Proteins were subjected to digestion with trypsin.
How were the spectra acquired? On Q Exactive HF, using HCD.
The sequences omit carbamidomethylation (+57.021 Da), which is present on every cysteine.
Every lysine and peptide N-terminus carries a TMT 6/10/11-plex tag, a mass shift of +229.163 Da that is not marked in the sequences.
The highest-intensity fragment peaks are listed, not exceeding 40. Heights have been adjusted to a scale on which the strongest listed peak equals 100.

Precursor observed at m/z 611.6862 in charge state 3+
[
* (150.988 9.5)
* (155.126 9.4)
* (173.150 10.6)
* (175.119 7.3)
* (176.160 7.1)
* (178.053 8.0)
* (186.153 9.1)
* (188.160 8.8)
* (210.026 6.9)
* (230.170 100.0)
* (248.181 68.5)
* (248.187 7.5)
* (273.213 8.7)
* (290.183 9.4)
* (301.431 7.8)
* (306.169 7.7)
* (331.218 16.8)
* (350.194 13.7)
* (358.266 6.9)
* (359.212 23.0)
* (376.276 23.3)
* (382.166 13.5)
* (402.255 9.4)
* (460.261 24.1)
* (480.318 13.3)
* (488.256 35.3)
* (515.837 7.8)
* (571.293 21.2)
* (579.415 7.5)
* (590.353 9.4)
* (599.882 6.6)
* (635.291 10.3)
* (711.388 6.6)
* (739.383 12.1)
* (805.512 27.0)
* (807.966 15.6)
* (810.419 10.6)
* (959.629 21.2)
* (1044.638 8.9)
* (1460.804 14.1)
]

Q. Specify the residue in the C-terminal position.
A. K, lysine.

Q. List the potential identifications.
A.
1. EEM(ox)PAAPEKK | high, 99%

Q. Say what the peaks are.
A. 230.170 -> tag ion; 488.256 -> b2+; 460.261 -> a2+; 376.276 -> y1+; 359.212 -> b1+; 959.629 -> y4+; 571.293 -> b3-CH4SO+; 331.218 -> a1+; 480.318 -> y4++; 739.383 -> b5-CH4SO+; 810.419 -> b6-CH4SO+; 635.291 -> b3+; 590.353 -> prec-CH4SO+++; 515.837 -> y5++; 358.266 -> y1-H2O+; 599.882 -> y7++

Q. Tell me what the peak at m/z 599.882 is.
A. The identity of the m/z 599.882 peak is y7++: the last 7 residues (PAAPEKK), charge 2+.

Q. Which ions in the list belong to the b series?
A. b1, b2 and b3.

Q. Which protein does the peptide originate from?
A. Neurofilament heavy polypeptide (Nefh, P19246), residues 1012 to 1021.

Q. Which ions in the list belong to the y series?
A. y1, y4, y5 and y7.